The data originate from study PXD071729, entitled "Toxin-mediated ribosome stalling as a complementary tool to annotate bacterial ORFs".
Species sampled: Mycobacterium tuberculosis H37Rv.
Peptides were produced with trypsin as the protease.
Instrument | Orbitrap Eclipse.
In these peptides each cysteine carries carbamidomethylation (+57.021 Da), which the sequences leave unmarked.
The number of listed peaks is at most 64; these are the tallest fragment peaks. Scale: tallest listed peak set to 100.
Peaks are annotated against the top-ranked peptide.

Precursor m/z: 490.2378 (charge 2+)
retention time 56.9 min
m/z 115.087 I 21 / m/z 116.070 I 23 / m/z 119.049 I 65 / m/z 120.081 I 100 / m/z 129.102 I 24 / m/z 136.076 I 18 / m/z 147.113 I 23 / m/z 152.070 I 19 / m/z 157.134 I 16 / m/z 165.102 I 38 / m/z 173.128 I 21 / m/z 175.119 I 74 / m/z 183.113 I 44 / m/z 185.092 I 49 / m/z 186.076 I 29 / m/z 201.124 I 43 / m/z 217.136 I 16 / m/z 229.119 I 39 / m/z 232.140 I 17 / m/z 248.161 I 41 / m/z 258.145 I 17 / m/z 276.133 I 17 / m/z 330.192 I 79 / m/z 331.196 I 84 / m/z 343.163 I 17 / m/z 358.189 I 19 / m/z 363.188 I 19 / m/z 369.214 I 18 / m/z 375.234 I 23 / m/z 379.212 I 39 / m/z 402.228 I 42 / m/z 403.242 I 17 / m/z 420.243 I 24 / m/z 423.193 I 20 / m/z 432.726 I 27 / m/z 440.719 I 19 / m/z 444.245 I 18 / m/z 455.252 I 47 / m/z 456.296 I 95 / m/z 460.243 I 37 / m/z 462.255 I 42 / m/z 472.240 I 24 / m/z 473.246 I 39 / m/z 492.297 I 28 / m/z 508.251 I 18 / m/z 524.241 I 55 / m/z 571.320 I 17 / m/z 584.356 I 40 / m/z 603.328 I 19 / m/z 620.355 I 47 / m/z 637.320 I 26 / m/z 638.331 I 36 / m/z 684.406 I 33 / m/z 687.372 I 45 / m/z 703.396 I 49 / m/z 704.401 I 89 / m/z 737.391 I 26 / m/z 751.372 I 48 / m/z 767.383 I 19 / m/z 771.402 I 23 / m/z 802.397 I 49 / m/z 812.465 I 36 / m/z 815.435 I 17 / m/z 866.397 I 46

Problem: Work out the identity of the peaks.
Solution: 120.081 [imm F] | 175.119 [y1] | 185.092 [a2] | 232.140 [y2] | 379.212 [y3] | 432.726 [y7^2+] | 492.297 [y4] | 603.328 [y5-NH3] | 620.355 [y5] | 703.396 [y6-CH4SO] | 767.383 [y6]

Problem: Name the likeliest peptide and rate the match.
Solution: DPM(+15.99)QIFGR, 0.99
Probable co-eluting peptide: APQLDPALR [z=2] - 456.296 [y4] | 571.320 [y5] | 684.406 [y6] | 812.465 [y7]